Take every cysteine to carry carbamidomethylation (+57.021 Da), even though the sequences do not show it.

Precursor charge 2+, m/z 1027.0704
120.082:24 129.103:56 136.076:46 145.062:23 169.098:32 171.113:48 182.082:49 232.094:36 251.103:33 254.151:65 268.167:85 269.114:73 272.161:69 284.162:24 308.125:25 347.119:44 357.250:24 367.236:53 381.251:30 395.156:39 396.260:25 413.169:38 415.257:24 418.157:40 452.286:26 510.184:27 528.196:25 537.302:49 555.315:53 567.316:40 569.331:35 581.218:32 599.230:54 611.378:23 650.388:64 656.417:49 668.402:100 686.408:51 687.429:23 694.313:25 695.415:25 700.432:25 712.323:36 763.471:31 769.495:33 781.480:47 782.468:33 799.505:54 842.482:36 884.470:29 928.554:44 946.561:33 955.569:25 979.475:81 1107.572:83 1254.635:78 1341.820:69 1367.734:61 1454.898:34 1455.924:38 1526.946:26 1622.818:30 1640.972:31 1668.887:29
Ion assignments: 120.082 imm F, 136.076 imm Y, 145.062 internal SG, 169.098 internal PA, 171.113 b2, 182.082 y1, 232.094 internal SGS, 251.103 y2-H2O, 254.151 b3-H2O, 268.167 internal PAV, 269.114 y2, 272.161 b3, 308.125 y3-H2O, 347.119 internal DSGS, 367.236 b4-H2O, 381.251 internal PAVI, 395.156 y4-H2O, 396.260 internal KPAV, 413.169 y4, 415.257 internal LSTL, 452.286 internal PAVIA, 510.184 y5-H2O, 528.196 y5, 555.315 b6-H2O, 567.316 internal PAVIAD, 581.218 y6-H2O, 599.230 y6, 668.402 b7-H2O, 686.408 b7, 694.313 y7-H2O, 712.323 y7, 763.471 b15^2+, 781.480 b8-H2O, 799.505 b8, 928.554 b9-H2O, 946.561 b9, 979.475 y10, 1107.572 y11, 1254.635 y12, 1341.820 b13, 1367.734 y13, 1454.898 b14, 1640.972 b16, 1668.887 y16
Top candidate: VATLSTLLFKPAVIADSGSY - 99%
Modifications: none
Chemical formula: C95H153N21O29
Explained intensity: 74%
Source protein: V-set and immunoglobulin domain-containing protein 4 (VSIG4, Q9Y279)
Location: 190-209
Organism: Homo sapiens
Measured neutral mass: 2052.126 Da
Order not fixed by the main ion series: V1-A2, S5-L7, P11-V13, S17-G18

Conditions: The sample analysed here came from Homo sapiens. Note that fragmentation was by HCD.